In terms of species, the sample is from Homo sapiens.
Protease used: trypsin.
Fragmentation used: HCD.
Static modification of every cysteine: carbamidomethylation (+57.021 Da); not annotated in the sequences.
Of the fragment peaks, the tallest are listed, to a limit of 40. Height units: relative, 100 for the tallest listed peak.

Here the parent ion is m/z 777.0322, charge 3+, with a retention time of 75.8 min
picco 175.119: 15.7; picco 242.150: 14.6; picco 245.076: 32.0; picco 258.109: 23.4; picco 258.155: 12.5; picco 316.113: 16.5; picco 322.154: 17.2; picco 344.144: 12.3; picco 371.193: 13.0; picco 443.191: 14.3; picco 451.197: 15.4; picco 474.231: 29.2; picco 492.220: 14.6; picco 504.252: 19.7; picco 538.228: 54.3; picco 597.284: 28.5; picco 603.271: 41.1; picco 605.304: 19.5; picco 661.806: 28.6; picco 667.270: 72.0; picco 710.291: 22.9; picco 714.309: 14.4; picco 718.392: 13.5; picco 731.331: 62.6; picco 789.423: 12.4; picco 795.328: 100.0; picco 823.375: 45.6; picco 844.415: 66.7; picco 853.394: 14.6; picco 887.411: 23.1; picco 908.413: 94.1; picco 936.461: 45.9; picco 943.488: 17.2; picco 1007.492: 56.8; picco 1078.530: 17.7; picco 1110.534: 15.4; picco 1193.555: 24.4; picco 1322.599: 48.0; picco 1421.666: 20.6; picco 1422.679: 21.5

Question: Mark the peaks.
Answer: y(1) at 175.119 | y(2) at 322.154 | y(3) at 451.197 | y(4) at 538.228 | y(5) at 667.270 | y(6) at 795.328 | y(7) at 908.413 | b(6) at 710.291 | b(7) at 823.375 | b(8) at 936.461 | b(9) at 1007.492 | b(9)^2+ at 504.252 | b(10) at 1078.530 | b(11) at 1193.555 | b(11)^2+ at 597.284 | b(12) at 1322.599 | b(12)^2+ at 661.806 | b(13) at 1421.666 | y(2)-CH4SO at 258.155 | y(4)-CH4SO at 474.231 | y(5)-CH4SO at 603.271 | y(6)-CH4SO at 731.331 | y(7)-CH4SO at 844.415 | y(8)-CH4SO at 943.488 | internal-LQ at 242.150 | internal-DE at 245.076 | internal-QE at 258.109 | internal-ADE at 316.113 | internal-DEV at 344.144 | internal-QEI at 371.193 | internal-PHQE at 492.220 | internal-PHQEI at 605.304 | internal-PHQEIL at 718.392 | b(13) 13C at 1422.679

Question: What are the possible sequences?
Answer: SMPHQEILAADEVLQESEM(ox)R
Conf.: secure, 99%
Runners-up: none close

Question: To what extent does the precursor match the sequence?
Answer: The calculated m/z comes out at 777.0315, for an error of +0.9 ppm.